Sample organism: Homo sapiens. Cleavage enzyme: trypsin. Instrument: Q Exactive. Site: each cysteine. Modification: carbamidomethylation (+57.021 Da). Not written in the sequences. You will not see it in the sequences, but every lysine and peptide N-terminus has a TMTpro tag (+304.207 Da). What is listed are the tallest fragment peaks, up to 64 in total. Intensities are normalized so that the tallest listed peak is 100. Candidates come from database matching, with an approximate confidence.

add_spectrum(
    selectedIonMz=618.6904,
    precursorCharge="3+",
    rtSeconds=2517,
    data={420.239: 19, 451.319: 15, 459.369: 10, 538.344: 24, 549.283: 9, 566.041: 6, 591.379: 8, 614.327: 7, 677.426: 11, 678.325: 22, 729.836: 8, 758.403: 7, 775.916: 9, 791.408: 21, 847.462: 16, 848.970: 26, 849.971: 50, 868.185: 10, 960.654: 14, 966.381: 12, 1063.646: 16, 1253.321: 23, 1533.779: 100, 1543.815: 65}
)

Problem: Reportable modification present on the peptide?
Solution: No, there is none to report.

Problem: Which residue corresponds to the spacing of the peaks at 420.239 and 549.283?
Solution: Between the peaks lies a gap of 129.044, matching glutamate (E), for which the residue mass is 129.043.

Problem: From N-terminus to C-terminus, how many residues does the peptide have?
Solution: Number of residues: 10.

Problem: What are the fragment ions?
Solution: y1 (451.319) | y6 (1063.646) | b1 (420.239) | b2 (549.283) | b3 (678.325) | b4 (791.408) | y3-17 (677.426)

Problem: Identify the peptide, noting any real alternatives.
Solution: DEEIQQLRSK
Certainty: secure, 99%

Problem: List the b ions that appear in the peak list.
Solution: b1, b2, b3 and b4.

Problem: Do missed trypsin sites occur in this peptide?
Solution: The count is 1, after R8.

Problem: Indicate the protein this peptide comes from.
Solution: Unconventional myosin-XVIIIa (MYO18A, Q92614), residues 1260 to 1269.